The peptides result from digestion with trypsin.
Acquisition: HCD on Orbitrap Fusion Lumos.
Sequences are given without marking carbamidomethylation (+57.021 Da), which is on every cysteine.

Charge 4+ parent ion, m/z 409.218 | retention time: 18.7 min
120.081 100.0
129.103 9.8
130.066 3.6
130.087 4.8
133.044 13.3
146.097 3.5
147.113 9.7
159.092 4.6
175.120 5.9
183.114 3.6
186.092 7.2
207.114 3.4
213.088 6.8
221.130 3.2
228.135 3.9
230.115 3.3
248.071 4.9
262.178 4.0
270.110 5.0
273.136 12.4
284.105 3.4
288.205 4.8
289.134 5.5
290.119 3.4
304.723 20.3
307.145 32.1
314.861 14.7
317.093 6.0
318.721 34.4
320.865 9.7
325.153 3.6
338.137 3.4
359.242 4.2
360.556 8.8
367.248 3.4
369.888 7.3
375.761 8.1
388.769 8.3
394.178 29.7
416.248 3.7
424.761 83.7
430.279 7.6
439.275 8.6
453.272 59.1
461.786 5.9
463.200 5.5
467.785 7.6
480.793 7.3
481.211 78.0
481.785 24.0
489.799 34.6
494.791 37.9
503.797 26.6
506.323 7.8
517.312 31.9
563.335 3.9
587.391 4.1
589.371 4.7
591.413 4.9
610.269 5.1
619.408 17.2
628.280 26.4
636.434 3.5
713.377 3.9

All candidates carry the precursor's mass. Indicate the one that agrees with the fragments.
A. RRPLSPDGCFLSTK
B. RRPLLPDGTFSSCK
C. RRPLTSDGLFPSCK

The answer is B. Ion matches (b and y): 3 for A, 13 for B and 5 for C.

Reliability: firm, 99%
Annotation: 120.081 -> imm F, 129.103 -> y1-H2O, 130.087 -> y1-NH3, 133.044 -> imm C(cam), 147.113 -> y1, 175.120 -> b4(3+), 213.088 -> internal PD, 248.071 -> internal SC, 262.178 -> b4(2+), 270.110 -> internal PDG, 289.134 -> y2-H2O, 290.119 -> y2-NH3, 307.145 -> y2, 318.721 -> b5(2+), 367.248 -> b6(2+), 394.178 -> y3, 416.248 -> b7-NH3(2+), 424.761 -> b7(2+), 453.272 -> b8(2+), 463.200 -> y4-H2O, 481.211 -> y4, 494.791 -> b9-H2O(2+), 503.797 -> b9(2+), 506.323 -> b4-NH3, 610.269 -> y5-H2O, 619.408 -> b5-NH3, 628.280 -> y5, 636.434 -> b5